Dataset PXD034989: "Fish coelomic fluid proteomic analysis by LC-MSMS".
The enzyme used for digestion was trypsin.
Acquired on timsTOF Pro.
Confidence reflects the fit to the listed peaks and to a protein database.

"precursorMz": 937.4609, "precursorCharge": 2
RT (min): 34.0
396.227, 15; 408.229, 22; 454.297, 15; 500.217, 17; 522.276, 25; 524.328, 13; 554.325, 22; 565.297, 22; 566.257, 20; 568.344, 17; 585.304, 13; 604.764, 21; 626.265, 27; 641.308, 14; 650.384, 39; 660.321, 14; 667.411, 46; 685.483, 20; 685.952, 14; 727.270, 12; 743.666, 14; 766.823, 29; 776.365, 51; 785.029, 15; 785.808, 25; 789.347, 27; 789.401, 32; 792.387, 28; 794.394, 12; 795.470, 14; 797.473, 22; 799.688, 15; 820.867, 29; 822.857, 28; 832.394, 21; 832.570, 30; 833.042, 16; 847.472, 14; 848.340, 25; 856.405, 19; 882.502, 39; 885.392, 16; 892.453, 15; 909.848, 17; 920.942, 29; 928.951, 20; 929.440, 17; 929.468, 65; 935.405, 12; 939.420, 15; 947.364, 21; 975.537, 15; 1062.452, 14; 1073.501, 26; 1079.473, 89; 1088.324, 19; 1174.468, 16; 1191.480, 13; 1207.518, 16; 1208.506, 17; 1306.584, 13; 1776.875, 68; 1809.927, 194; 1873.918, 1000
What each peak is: {"408.229": "y3", "935.405": "y7", "1079.473": "y9", "1207.518": "y10", "1306.584": "y11", "454.297": "b4", "568.344": "b5", "667.411": "b6", "795.470": "b7", "882.502": "b8", "650.384": "b6-NH3", "928.951": "p-NH3++", "1873.918": "p"}
Proposed sequence: VLLQNVQSGM(+15.99)EHNFNK
Estimated probability: 0.90
Elemental formula: C80H128N24O26S | Backbone bonds with an ion: 7 of 15 | Neutral mass: 1872.907 Da | Stretches of unproven order: V1-Q4, M10-N13, F14-K16